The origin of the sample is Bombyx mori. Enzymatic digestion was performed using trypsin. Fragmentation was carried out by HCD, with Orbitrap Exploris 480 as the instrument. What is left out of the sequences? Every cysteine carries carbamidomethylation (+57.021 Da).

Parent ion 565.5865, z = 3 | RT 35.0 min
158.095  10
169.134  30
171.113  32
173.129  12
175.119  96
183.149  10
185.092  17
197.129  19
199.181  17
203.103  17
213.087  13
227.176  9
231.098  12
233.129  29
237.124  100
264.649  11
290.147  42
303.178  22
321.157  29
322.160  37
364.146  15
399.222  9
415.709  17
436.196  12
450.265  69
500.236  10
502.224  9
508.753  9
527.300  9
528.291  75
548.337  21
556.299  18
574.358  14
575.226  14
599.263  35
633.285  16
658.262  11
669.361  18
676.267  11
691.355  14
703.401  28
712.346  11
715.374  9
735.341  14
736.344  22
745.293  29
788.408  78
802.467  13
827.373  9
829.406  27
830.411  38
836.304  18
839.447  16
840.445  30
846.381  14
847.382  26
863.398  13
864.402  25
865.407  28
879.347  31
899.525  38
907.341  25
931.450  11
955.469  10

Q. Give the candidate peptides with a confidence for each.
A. RCEETCAPYPNAAR
Assignment confidence: high
Close rivals: nothing close

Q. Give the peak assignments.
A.
mz,ion
158.095,y1-NH3
175.119,y1
264.649,y5++
528.291,y5
575.226,b4
658.262,b5-H2O
691.355,y6
788.408,y7
836.304,b6
879.347,a7
907.341,b7
Probable co-eluting peptide: ESSDIYCTR [z=2] - y3 436.196, y4 599.263, y5 712.346, y6 827.373